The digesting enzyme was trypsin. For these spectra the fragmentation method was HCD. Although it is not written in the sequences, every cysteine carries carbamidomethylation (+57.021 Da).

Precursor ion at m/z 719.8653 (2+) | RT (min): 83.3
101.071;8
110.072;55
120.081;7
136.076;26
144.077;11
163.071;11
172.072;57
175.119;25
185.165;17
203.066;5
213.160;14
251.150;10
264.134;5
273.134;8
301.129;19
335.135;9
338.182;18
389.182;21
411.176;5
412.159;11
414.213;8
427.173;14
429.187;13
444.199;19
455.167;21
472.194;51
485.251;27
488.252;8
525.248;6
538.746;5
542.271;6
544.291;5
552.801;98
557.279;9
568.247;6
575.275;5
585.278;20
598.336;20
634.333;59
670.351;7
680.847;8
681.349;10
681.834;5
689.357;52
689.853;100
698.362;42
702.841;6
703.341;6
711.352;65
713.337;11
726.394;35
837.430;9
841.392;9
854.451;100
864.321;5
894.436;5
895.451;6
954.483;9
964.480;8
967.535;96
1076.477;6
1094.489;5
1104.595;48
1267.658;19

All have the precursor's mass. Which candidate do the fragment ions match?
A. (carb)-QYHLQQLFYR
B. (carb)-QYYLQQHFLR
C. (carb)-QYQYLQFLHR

Option A.

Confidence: firm, 99%
Peaks accounted for:
101.071	Imm-Q
110.072	Imm-H
120.081	Imm-F
136.076	Imm-Y
144.077	a(1)
172.072	b(1)
175.119	y(1)
251.150	int(HL)
273.134	int(YH-CO)
301.129	int(YH)
335.135	b(2)
338.182	y(2)
414.213	int(YHL)
444.199	a(3)
455.167	b(3)-NH3
472.194	b(3)
485.251	y(3)
542.271	b(8)-H2O 2+
544.291	y(8)-NH3 2+
552.801	y(8) 2+
557.279	a(4)
568.247	b(4)-NH3
585.278	b(4)
598.336	y(4)
634.333	y(9) 2+
711.352	prec-NH3 2+
713.337	b(5)
726.394	y(5)
837.430	y(6)-NH3
841.392	b(6)
854.451	y(6)
954.483	b(7)
967.535	y(7)
1104.595	y(8)
1267.658	y(9)